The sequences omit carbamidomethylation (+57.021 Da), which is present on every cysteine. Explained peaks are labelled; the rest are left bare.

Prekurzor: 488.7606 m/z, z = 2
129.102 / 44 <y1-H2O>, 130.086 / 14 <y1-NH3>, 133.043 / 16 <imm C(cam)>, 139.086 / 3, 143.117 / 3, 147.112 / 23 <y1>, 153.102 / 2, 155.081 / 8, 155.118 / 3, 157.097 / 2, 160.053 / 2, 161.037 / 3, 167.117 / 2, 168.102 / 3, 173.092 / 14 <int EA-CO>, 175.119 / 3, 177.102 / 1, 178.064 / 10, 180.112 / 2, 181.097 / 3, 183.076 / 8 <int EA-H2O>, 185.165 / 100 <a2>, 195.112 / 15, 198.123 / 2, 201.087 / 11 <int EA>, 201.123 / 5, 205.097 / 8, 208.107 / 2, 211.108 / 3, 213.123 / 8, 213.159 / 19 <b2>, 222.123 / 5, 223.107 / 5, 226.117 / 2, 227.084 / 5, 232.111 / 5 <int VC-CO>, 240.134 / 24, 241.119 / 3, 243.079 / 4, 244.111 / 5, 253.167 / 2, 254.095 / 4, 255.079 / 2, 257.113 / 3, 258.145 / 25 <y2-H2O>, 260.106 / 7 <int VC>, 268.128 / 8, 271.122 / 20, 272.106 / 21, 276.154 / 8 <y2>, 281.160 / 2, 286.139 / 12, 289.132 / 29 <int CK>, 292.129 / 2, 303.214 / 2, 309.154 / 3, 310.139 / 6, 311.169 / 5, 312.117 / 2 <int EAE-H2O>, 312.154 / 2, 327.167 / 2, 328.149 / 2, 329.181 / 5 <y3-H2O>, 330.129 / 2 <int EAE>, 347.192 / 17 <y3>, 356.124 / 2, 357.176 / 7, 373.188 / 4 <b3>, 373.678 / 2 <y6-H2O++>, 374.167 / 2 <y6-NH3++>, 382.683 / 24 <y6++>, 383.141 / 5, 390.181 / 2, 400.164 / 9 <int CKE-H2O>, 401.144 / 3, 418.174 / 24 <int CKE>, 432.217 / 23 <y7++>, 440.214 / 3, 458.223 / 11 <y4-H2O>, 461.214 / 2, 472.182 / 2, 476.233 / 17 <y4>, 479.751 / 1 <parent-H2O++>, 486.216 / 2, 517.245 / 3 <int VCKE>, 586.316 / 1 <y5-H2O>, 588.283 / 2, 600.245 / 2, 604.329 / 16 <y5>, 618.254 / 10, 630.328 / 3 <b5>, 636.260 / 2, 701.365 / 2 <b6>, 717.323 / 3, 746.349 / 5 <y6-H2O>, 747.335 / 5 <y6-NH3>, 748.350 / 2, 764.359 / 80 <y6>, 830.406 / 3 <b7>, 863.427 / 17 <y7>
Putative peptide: LVCKEAEK, probability 0.99
PTMs: only the fixed ones
Chemical formula: C41H73N11O14S
Monoisotopic mass: 975.5059 Da
Precursor mass error: +0.7 ppm
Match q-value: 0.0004
Taxon: Mytilus galloprovincialis
Measured neutral mass: 975.507 Da
Order not shown by the fragments: none

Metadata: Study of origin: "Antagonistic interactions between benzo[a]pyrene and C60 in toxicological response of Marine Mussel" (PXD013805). The sample comes from Mytilus galloprovincialis. Sample conditions: material: digestive gland. The digest was prepared with trypsin. The spectra were recorded on LTQ Orbitrap Velos.